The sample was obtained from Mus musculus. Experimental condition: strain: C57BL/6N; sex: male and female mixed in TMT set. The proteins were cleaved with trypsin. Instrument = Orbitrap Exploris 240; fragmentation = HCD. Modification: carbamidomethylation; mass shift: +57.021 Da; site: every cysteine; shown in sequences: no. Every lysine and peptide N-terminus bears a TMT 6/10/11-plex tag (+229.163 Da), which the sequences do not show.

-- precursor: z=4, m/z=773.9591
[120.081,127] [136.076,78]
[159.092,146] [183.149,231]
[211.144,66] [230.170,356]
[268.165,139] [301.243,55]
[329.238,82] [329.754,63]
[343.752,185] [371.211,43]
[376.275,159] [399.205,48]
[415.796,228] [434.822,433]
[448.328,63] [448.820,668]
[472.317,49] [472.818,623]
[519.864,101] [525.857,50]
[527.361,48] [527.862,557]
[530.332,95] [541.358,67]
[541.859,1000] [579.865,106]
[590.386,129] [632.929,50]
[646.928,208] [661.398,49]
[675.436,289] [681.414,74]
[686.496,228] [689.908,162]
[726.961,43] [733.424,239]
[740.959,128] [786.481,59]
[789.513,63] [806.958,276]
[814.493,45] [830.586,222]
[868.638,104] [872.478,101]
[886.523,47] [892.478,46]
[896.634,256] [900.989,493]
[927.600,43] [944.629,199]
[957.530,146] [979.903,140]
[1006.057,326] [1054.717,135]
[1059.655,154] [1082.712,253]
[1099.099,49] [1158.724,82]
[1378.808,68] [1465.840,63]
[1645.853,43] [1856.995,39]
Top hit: VKPIWPIGMFSGYVDNPKK
Reliability: 0.99
Chemical formula: C136[13C]16H238N28[15N]4O33S; Matched intensity: 82%; Bond coverage: 16 of 18; Observed mass: 3091.807 Da
Explained peaks: 120.081: immonium F, 136.076: immonium Y, 159.092: immonium W, 183.149: PI-CO internal, 211.144: PI internal, 230.170: intact tag, 268.165: PIG internal, 301.243: a1, 329.238: b1, 343.752: b2++, 376.275: y1, 399.205: PIGM internal, 415.796: y3++, 448.820: b4++, 472.818: y4++, 530.332: y5++, 541.859: b5++, 579.865: y6++, 590.386: b6++, 646.928: b7++, 661.398: y7++, 675.436: b8++, 686.496: b2, 689.908: y8++, 733.424: y9++, 740.959: b9++, 806.958: y10++, 814.493: b10++, 830.586: y3, 868.638: a4, 872.478: y11++, 886.523: b12++, 892.478: y12-NH3++, 896.634: b4, 900.989: y12++, 927.600: y4-NH3, 944.629: y4, 957.530: y13++, 1006.057: y14++, 1054.717: a5, 1059.655: y5, 1082.712: b5, 1099.099: y15++, 1158.724: y6, 1378.808: y8, 1465.840: y9